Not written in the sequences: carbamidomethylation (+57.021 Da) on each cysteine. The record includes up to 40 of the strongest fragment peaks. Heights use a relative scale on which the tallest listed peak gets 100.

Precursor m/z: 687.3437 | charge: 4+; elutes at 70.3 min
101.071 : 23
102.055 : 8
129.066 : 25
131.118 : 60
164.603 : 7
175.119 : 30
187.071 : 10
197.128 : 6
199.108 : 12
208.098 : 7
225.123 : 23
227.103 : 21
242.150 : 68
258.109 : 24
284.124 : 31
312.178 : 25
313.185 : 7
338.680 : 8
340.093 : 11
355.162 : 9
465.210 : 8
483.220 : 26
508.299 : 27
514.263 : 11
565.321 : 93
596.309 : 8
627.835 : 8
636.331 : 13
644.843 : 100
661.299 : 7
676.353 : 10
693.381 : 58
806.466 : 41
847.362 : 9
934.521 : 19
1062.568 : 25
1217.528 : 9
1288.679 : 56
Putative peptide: IQAGEIGEM[Oxidation]K[GG]DGVPEGAQLQGPVHR, probability 99%
Mods: oxidation on M9 and a diglycine remnant of ubiquitin on K10
Monoisotopic mass: 2745.3504 Da
Precursor mass error: -1.7 ppm
Explained intensity: 83%
Bond coverage: 10 of 24
Protein: Y-box-binding protein 3 (YBX3, P16989)
Position in protein: 259-283
Peak identities:
| m/z | ion |
|---|---|
| 644.843 | y12^2+ |
| 565.321 | y5 |
| 242.150 | b2 |
| 693.381 | y6 |
| 1288.679 | y12 |
| 806.466 | y7 |
| 284.124 | int PEG |
| 175.119 | y1 |
| 508.299 | y4 |
| 483.220 | int PEGAQ |
| 312.178 | y2 |
| 129.066 | int AG |
| 258.109 | int AGE |
| 101.071 | Q immonium |
| 225.123 | b2-NH3 |
| 227.103 | int PE |
| 934.521 | y8 |
| 636.331 | y12-NH3^2+ |
| 199.108 | int PE-CO |
| 514.263 | int K[GG]DGV |
| 187.071 | int GE |
| 676.353 | y6-NH3 |
| 355.162 | int PEGA |
| 102.055 | E immonium |
| 338.680 | y6-NH3^2+ |
| 313.185 | b3 |
| 197.128 | int VP |

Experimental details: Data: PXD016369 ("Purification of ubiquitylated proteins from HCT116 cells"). This one is from Homo sapiens. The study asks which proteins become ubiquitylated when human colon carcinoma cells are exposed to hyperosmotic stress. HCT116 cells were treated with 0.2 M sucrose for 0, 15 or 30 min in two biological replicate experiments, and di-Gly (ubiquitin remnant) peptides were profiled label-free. Urea lysis with bortezomib; ubiquitylated proteins captured with biotinylated TR-TUBE and streptavidin beads, trypsin digestion, K-ε-GG antibody enrichment of di-Gly peptides, SDB/GC desalting; label-free LC-MS/MS on Q Exactive. Sample conditions: strain: HCT116; material: cells; health: colon carcinoma; treatment: untreated; dose: 0 M; time: 0 min; extract: di-Gly peptide enrichment of TUBE-captured ubiquitylated proteins. Proteins were subjected to digestion with trypsin. Mass spectrometer: Q Exactive.